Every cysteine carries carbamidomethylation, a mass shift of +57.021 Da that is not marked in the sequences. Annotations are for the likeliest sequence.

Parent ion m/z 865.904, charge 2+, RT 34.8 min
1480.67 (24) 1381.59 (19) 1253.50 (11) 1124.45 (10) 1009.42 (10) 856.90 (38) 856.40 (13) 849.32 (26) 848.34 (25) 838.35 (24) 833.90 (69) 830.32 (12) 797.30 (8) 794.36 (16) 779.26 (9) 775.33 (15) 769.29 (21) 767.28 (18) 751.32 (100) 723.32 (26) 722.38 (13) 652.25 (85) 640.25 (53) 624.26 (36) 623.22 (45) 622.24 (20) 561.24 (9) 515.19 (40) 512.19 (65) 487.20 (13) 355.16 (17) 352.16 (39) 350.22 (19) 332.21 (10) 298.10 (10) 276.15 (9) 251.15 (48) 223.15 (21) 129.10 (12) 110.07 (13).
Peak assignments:
y2 +EK 276.15
y9 1009.42
y10 +D 1124.45
y11 +E 1253.50
y12 +K 1381.59
y13 +V 1480.67
b2 +HL 251.15
b3 +V 350.22
b6 +KED 722.38
y1-H2O 129.10
y7-NH3 848.34
b3-H2O 332.21
a2 223.15
prec-CH4SO 2+ 833.90
prec-H2O 2+ 856.90
imm. H 110.07
Possible sequences:
1. HLVKEDGSQAQM(ox)DEK, probability 90%
Modifications: oxidation on M12
Formula: C70H115N21O28S
Monoisotopic mass: 1729.7941 Da
Explained intensity: 33%
Cleavages seen: 6 of 14
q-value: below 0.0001
Precursor neutral mass: 1729.793 Da

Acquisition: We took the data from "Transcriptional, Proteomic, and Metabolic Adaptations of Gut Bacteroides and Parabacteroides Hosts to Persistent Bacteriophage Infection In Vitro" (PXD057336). The protease used was trypsin. Acquired on Orbitrap Exploris 480 with HCD.